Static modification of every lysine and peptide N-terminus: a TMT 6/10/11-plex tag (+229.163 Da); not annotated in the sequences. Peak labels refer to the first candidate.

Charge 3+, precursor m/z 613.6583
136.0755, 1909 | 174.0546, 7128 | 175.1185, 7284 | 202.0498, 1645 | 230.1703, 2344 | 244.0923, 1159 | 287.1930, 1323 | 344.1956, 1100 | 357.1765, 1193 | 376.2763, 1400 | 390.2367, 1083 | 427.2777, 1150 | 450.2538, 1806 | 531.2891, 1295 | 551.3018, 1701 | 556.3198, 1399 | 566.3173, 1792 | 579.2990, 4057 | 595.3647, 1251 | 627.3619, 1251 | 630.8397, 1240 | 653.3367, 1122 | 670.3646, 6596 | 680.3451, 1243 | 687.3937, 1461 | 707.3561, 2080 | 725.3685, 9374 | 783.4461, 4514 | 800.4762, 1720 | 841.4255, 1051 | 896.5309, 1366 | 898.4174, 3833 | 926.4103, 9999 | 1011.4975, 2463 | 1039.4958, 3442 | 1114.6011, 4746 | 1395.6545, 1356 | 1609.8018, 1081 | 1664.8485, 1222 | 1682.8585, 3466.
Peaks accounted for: y1+ at 175.12, y5+ at 687.39, y5++ at 344.20, y6+ at 800.48, y8++ at 566.32, y9++ at 630.84, b1+ at 287.19, b2+ at 450.25, b3+ at 579.30, b5+ at 926.41, b6+ at 1039.50, b9+ at 1395.65, b11+ at 1664.85, y3-NH3+ at 427.28, y4-NH3+ at 556.32, y5-NH3+ at 670.36, y6-NH3+ at 783.45, y7-NH3+ at 896.53, y8-NH3+ at 1114.60, a3+ at 551.30, a5+ at 898.42, a6+ at 1011.50, internal-NE at 244.09, internal-LNE at 357.18, Y immonium at 136.08, whole tag at 230.17
Potential peptides: {"GYEEW[Dioxidation]LLNEIRR": "probable"}
PTMs: dioxidation on W5 | Calculated mass: 1837.9526 Da | Intensity explained: 68%

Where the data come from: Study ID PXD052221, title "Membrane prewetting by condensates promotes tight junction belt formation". Sample organism: Canis lupus familiaris. Sample details: strain: MDCK-II. Digested with trypsin. The instrument was Orbitrap Fusion Lumos.